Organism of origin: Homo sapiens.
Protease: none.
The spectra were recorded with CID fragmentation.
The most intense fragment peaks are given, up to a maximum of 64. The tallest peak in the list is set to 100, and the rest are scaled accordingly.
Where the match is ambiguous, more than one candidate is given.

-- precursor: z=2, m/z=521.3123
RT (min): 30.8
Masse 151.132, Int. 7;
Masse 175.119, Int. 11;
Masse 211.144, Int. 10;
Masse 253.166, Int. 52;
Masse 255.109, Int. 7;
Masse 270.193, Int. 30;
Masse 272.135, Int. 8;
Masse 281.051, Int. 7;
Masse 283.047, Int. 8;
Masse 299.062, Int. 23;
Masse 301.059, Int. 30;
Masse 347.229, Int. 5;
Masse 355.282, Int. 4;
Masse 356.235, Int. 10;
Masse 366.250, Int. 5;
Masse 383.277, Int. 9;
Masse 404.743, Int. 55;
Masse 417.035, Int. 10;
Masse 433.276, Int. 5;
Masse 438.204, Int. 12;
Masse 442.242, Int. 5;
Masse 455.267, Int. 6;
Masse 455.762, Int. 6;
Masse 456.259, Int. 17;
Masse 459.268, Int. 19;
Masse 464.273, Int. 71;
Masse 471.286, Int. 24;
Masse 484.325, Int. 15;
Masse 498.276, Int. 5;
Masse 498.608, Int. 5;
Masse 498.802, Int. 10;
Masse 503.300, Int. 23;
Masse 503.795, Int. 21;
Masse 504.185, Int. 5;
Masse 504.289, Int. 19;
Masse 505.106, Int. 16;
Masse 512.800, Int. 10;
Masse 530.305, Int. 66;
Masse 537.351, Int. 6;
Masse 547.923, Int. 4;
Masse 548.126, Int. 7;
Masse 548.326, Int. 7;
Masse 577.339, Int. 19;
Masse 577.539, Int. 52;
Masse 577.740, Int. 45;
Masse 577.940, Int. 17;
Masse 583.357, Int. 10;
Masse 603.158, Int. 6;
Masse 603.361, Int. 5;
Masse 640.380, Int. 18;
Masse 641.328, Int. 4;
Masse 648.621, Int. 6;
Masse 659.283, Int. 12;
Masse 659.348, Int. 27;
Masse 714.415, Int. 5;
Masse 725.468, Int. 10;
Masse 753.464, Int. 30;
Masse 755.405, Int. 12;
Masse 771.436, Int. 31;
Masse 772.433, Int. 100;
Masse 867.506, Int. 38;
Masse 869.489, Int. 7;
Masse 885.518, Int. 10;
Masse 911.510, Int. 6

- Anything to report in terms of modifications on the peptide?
  No modifications to list.

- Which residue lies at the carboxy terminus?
  That is arginine (R).

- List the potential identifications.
  LRLEAGLNR
Reliability: near certain, 99%

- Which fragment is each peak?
  y1 175.119
b2-NH3 253.166
b2 270.193
y2-NH3 272.135
a3 355.282
b3-NH3 366.250
b3 383.277
y4-NH3 442.242
y8-H2O²⁺ 455.762
y8-NH3²⁺ 456.259
y4 459.268
parent-NH3²⁺ 512.800
y5 530.305
b5 583.357
b6 640.380
y6 659.348
a7 725.468
b7 753.464
y7-NH3 755.405
y7 772.433
b8 867.506
y8-NH3 911.510

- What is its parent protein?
  Guanine nucleotide-binding protein G(I)/G(S)/G(O) subunit gamma-5 (GNG5, P63218), residues 17 to 25.

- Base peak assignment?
  m/z 772.433 represents y7, namely the last 7 residues (LEAGLNR), charge 1+.

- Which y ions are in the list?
  y1, y4, y5, y6 and y7.

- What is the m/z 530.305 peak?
  The peak at m/z 530.305 belongs to y5, i.e. the last 5 residues (AGLNR), charge 1+.